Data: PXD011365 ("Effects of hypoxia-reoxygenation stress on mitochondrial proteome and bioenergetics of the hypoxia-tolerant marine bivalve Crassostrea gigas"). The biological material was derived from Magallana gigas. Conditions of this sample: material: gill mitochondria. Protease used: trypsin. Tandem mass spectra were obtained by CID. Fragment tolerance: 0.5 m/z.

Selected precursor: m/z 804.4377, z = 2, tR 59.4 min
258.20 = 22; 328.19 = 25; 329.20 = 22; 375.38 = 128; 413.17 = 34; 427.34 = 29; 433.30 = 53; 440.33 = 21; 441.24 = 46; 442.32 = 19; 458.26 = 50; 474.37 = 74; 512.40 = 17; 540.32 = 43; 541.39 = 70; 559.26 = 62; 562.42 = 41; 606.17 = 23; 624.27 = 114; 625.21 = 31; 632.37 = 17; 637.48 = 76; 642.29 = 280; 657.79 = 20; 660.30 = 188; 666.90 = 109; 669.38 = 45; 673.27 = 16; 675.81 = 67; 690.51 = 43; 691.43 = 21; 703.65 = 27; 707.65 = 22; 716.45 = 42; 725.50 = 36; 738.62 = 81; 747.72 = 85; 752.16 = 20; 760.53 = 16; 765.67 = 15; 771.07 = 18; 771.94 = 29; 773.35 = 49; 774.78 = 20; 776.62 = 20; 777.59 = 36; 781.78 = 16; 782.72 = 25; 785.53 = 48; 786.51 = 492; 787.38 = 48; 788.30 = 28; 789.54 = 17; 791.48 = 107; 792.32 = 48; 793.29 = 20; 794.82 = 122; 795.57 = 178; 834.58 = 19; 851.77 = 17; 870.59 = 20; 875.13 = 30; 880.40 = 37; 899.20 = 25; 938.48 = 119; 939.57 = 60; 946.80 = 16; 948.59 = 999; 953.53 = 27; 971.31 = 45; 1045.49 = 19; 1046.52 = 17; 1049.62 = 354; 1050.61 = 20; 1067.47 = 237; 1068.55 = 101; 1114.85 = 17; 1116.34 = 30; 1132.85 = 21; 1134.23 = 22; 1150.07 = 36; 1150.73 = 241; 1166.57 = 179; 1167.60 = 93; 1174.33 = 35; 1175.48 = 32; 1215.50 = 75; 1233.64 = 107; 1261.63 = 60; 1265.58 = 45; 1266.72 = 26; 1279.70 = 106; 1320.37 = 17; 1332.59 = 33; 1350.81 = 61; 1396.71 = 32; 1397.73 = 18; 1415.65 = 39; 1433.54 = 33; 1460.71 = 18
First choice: SAVAETTPLTYVSLR
Reliability: 0.99
Other candidates: none found
Formula: C71H118N18O24
Precursor error: +2.6 ppm
Intensity explained: 47%
Bond coverage: 10 of 14
Source protein: RNA helicase (CGI_10020391, K1Q8C5)
Taxon: Magallana gigas
Observed mass: 1606.861 Da
Residues whose order the peaks leave open: S1-A2, P8-L9, S13-R15
Ion assignments: y3 375.38; y4 474.37; y5 637.48; y6 738.62; y8 948.59; y9 1049.62; y10 1150.73; y11 1279.70; y12 1350.81; y13(2+) 725.50; b3 258.20; b4 329.20; b5 458.26; b6 559.26; b7 660.30; b12 1233.64; y12-H2O(2+) 666.90; b5-H2O 440.33; b6-H2O 541.39; b7-H2O 642.29; b10-H2O 953.53; prec-H2O(2+) 795.57; y9 iso1 1050.61